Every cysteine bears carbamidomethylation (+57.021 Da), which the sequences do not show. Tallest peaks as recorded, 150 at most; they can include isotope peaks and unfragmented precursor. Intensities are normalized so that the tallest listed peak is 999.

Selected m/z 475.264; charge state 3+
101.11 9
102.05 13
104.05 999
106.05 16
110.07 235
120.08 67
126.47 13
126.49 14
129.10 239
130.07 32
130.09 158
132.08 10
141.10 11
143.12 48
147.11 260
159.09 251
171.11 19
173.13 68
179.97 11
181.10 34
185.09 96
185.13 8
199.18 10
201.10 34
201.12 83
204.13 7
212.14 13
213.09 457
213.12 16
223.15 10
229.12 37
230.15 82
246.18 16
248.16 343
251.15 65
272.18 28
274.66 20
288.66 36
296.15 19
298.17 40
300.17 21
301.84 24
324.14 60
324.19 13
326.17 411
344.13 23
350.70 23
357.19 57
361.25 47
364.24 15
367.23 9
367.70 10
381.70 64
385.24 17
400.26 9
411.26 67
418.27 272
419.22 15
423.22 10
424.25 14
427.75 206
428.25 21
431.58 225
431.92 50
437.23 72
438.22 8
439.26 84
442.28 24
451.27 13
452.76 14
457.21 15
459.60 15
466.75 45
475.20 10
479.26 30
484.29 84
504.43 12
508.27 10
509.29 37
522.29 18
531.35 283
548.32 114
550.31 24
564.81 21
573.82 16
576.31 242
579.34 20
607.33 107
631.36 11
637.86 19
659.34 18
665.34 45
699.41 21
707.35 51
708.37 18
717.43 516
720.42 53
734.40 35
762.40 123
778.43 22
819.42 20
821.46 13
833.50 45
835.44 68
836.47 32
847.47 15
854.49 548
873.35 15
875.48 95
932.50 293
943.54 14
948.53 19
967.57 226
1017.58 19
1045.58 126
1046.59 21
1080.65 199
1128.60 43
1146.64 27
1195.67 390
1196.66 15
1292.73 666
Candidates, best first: {"MPDILHWLGITK": "99%"}
Share of listed intensity explained: 76%
Cleavages seen: 10 of 11
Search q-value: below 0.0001
Source protein: GTP cyclohydrolase II (SMACR_07018, A0A8S8ZCW7)
Residues: 442-453
Protein's organism: Sordaria macrospora
Precursor neutral mass: 1422.770 Da
Residues whose order the peaks leave open: P2-D3
Assigned peaks: 101.11 is immonium K; 104.05 is immonium M; 110.07 is immonium H; 129.10 is y1-H2O; 130.09 is y1-NH3; 143.12 is internal LG-CO; 147.11 is y1; 159.09 is immonium W; 171.11 is internal LG; 185.09 is internal PD-CO; 201.10 is a2; 201.12 is y4-NH3++; 213.09 is internal PD; 223.15 is internal LH-CO; 229.12 is internal DI; 230.15 is y2-H2O; 248.16 is y2; 251.15 is internal LH; 272.18 is internal WL-CO; 296.15 is internal HW-CO; 300.17 is internal WL; 324.14 is internal HW; 326.17 is internal PDI; 344.13 is b3; 350.70 is y6-NH3++; 357.19 is internal WLG; 361.25 is y3; 364.24 is internal ILH; 385.24 is internal LGIT; 400.26 is y4-H2O; 418.27 is y4; 427.75 is y7++; 428.25 is y7++ 13C; 431.58 is y11+++; 431.92 is y11+++ 13C; 437.23 is internal LHW; 439.26 is internal PDIL; 457.21 is b4; 479.26 is internal DILH; 484.29 is y8++; 531.35 is y5; 550.31 is internal ILHW; 576.31 is internal PDILH; 637.86 is y11-H2O++; 707.35 is b6; 717.43 is y6; 762.40 is internal PDILHW; 836.47 is y7-H2O; 854.49 is y7; 967.57 is y8; 1080.65 is y9; 1292.73 is y11

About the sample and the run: The material is from Sordaria macrospora. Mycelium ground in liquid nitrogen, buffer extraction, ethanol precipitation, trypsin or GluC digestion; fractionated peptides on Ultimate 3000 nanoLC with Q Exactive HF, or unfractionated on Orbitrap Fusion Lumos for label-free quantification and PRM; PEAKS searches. The sample: strain: R19027 (wild type); genotype: wild type; genome: PRJNA391581; material: mycelium; time: 7 days; medium: BMM liquid medium; method: trypsin digestion, pH 8. Digestion enzyme: trypsin.